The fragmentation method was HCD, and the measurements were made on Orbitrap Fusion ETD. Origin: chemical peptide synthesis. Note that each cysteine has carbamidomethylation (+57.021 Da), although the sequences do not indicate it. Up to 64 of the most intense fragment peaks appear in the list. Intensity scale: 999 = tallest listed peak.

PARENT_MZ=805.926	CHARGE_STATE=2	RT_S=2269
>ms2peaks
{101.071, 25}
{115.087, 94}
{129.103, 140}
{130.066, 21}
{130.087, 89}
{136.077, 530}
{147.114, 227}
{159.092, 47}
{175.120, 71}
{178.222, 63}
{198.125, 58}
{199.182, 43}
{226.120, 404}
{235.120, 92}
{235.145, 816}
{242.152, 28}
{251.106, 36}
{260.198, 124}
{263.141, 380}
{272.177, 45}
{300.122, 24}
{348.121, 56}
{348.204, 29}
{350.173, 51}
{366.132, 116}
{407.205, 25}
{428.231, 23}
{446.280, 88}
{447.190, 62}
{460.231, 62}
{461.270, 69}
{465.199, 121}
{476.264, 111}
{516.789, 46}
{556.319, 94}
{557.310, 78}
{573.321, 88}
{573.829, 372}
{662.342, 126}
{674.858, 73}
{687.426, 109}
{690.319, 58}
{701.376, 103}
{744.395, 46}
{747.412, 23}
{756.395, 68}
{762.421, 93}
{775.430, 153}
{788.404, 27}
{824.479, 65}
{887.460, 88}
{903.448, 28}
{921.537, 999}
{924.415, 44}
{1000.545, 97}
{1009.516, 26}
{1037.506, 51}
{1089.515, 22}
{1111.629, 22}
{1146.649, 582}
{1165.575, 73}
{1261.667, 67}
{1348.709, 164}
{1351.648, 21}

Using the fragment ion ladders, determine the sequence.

Precursor m/z 805.926 at 2+ works out to 1609.837 Da neutral mass.

y-ion ladder, read starting at the C-terminus, from H2O plus a proton (19.018):
y1 147.114: +128.096 = K
y2 260.198: +113.084 = L/I
y3 446.280: +186.082 = W
y5 687.426: +241.146 = a gap that fits L/I + Q (order open)
y6 824.479: +137.053 = H
y7 921.537: +97.058 = P
y9 1146.649: +225.112 = a gap that fits P + Q (order open)
y10 1261.667: +115.018 = D
y11 1348.709: +87.042 = S
Final y -> MH+: 262.14 = a gap that fits V + Y (order open)

Reading from the N-terminal end, the b series starts at a proton (1.007):
b2 263.141: +262.134 = a gap that fits V + Y (order open)
b3 350.173: +87.032 = S
b4 465.199: +115.026 = D
b6 690.319: +225.120 = a gap that fits P + Q (order open)
b8 924.415: +234.096 = a gap that fits A + Y, or F + S, or H + P (order open)
b9 1037.506: +113.091 = L/I
b10 1165.575: +128.069 = Q
b11 1351.648: +186.073 = W
What is left from the last b ion to MH+ less water: 241.19 = a gap that fits K + L/I (order open)

Reading, N- to C-terminus: <gap 262.134>SD<gap 225.120>PHLQWLK (unresolved stretches are given as masses). Mass does not tell L from I, so L stands for either.

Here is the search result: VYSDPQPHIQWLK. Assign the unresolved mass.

VY accounts for the 262.134 gap (calc. 262.132).
PQ accounts for the 225.120 gap (calc. 225.111).
Whole peptide: calculated 1609.825 Da, measured 1609.837.

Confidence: confident
Interpreted peaks: immonium Q = 101.07, y1-H2O = 129.10, y1-NH3 = 130.09, immonium Y = 136.08, y1 = 147.11, immonium W = 159.09, internal PQ-CO = 198.13, internal PQ = 226.12, internal PH = 235.12, a2 = 235.15, internal IQ = 242.15, internal YS = 251.11, y2 = 260.20, b2 = 263.14, internal SDP = 300.12, internal YSD-H2O = 348.12, internal PHI = 348.20, b3 = 350.17, internal YSD = 366.13, internal IQW = 428.23, y3 = 446.28, b4-H2O = 447.19, internal PQPH = 460.23, y7++ = 461.27, b4 = 465.20, internal QPHI = 476.26, y8-NH3++ = 516.79, y4-NH3 = 557.31, internal PQPHI = 573.32, y9++ = 573.83, internal PHIQW = 662.34, y11++ = 674.86, y5 = 687.43, b6 = 690.32, internal PQPHIQ = 701.38, y12++ = 756.40, internal PHIQWL = 775.43, y6 = 824.48, y7 = 921.54, b8 = 924.42, a9 = 1009.52, b9 = 1037.51, y9 = 1146.65, b10 = 1165.58, y10 = 1261.67, y11 = 1348.71, b11 = 1351.65